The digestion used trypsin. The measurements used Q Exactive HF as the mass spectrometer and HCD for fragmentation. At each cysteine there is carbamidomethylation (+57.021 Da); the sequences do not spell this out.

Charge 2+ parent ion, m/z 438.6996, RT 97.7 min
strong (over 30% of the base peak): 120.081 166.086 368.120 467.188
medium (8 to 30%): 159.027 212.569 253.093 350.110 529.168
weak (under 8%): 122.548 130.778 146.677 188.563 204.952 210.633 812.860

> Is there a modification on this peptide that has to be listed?
The answer is no.

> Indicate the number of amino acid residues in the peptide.
7 amino acid residues.

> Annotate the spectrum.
[(166.09, "y1 +F"), (253.09, "b2 +DH"), (368.12, "b3 +D"), (467.19, "b4 +V"), (350.11, "b3-H2O"), (120.08, "immonium F")]

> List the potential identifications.
DHDVMLF
Conf.: 95%

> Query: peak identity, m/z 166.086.
At m/z 166.086 the ion is y1, which denotes the last residue (F), charge 1+.

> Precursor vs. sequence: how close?
Against the calculated m/z of 438.6996, the error is -0.1 ppm.